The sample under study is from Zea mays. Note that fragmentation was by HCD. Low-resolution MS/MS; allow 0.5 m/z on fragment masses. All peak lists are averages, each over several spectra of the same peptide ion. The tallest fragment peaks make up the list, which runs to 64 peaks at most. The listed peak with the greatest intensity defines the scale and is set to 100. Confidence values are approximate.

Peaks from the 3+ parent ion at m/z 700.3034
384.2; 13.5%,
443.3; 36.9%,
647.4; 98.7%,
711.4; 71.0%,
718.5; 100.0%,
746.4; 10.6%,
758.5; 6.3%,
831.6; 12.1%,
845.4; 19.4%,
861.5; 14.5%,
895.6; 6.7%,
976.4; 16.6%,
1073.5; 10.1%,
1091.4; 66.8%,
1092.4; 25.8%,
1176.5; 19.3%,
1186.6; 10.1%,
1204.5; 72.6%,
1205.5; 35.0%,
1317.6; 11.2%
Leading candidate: DDDTNFHMDLIAGFANM(+15.99)R
Confidence: 90%
Other contenders: n/a
PTMs: oxidation on M17
Chemical formula: C88H131N25O31S2
Calculated monoisotopic mass: 2097.8884 Da
Share of listed intensity explained: 55%
Bond coverage: 6 of 17
Marked peaks: 711.4 [y6+]; 895.6 [y8+]; 845.4 [b7+]; 976.4 [b8+]; 1091.4 [b9+]; 1204.5 [b10+]; 1317.6 [b11+]; 1073.5 [b9-H2O+]; 1186.6 [b10-H2O+]; 1176.5 [a10+]; 1092.4 [b9+ isotope]; 1205.5 [b10+ isotope]